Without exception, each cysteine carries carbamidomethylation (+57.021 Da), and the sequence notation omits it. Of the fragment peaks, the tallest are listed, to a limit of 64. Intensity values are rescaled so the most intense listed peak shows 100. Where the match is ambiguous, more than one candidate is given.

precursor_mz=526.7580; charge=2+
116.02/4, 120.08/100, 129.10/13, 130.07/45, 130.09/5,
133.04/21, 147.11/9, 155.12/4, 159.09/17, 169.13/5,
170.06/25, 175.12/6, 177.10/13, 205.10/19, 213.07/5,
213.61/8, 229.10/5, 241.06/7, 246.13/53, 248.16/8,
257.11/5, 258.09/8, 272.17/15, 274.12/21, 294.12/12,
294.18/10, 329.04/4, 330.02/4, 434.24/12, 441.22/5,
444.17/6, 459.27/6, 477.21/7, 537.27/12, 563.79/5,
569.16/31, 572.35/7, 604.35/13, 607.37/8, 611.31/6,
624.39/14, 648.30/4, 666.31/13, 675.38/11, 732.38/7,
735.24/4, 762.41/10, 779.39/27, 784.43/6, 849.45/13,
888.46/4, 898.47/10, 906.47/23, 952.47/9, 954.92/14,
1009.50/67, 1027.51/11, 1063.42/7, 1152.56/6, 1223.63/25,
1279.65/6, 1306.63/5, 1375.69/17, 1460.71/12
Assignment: CLLEGGEFK, 0.90
Mods: only the fixed ones
Chemical formula: C46H73N11O15S
Error: +0.6 ppm
Matched intensity: 32%
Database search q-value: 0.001
Observed mass: 1051.501 Da
Cleavage: one end was not made by the enzyme
Order not shown by the fragments: C1-L2, G5-E7
Ions assigned:
immonium F: 120.08
a2: 246.13
y7: 779.39
a1: 133.04
b2: 274.12
y1-H2O: 129.10
y6: 666.31
y5: 537.27
y2: 294.18
y1: 147.11
y1-NH3: 130.09
y6-H2O: 648.30

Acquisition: Sample from Xenopus laevis. The peptides result from digestion with trypsin. These spectra were measured on Q Exactive HF-X. Fragments with a clear isotope pattern were recalculated as singly charged ions.